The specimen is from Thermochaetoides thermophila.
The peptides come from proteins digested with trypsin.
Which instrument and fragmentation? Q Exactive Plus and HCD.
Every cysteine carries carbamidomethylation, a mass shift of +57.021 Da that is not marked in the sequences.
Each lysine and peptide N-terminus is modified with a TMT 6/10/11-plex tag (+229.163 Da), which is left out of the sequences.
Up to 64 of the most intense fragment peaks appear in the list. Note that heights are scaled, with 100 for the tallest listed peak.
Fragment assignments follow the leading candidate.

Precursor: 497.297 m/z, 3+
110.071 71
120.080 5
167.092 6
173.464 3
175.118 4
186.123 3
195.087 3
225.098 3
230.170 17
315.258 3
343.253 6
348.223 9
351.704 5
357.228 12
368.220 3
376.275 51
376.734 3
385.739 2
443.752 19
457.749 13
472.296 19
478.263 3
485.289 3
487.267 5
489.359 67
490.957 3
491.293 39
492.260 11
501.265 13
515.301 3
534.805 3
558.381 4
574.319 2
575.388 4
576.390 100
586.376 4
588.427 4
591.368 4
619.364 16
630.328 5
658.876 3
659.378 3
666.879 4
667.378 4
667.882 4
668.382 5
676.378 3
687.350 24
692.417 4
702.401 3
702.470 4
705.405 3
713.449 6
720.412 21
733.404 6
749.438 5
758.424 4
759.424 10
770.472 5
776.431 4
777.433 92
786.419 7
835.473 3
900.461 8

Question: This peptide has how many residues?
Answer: Residue count: 9.

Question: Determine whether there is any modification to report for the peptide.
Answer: Modifications to report: none.

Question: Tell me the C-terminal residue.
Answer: Lysine (K)

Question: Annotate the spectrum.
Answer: 376.275: y1, 489.359: y2, 576.390: y3, 713.449: y4, 357.228: y4^2, 770.472: y5, 385.739: y5^2, 574.319: y8^2, 343.253: b1, 472.296: b2, 619.364: b3, 720.412: b4, 777.433: b5, 457.749: b6^2, 501.265: b7^2, 558.381: y3-H2O, 348.223: y4-H2O^2, 376.734: y5-H2O^2, 702.401: b4-H2O, 759.424: b5-H2O, 492.260: b7-H2O^2, 315.258: a1, 591.368: a3, 692.417: a4, 749.438: a5, 491.293: parent-H2O^3, 167.092: int. GH-CO, 195.087: int. GH, 225.098: int. HS, 110.071: imm H, 120.080: imm F, 230.170: intact tag

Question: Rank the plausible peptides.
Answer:
- IEFTGHSLK	0.99

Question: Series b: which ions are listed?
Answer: b1, b2, b3, b4, b5, b6 and b7.

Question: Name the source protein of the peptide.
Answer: Vacuolar proton pump subunit B (CTHT_0005300, G0RY39, Chaetomium thermophilum), residues 83 to 91.